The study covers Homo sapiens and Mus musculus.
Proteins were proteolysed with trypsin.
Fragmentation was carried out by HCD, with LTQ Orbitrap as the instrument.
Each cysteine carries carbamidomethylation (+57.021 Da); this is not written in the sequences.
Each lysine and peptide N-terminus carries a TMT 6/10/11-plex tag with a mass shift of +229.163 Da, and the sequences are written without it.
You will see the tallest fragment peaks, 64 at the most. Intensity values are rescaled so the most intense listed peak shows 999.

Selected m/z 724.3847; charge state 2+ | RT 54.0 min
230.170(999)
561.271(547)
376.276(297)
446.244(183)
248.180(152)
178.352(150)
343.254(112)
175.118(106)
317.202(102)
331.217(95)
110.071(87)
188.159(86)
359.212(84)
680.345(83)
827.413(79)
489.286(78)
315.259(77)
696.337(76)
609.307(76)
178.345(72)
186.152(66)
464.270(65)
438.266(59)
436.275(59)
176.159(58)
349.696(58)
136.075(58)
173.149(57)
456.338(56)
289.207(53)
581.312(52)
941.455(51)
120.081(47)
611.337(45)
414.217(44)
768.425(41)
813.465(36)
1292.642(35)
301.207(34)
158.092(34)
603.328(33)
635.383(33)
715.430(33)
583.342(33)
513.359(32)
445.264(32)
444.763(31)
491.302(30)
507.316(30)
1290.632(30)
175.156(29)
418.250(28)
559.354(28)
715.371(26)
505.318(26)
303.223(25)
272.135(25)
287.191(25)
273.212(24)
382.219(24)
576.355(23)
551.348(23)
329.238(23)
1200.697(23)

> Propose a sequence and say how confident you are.
ESYAFNMK
Match confidence: high
Runners-up: n/a

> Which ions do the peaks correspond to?
m/z 120.081: immonium F
m/z 136.075: immonium Y
m/z 230.170: tag ion
m/z 331.217: a1
m/z 359.212: b1
m/z 376.276: y1
m/z 418.250: a2
m/z 446.244: b2
m/z 507.316: y2
m/z 581.312: a3
m/z 609.307: b3
m/z 680.345: b4
m/z 768.425: y4
m/z 827.413: b5
m/z 941.455: b6

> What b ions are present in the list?
b1, b2, b3, b4, b5 and b6.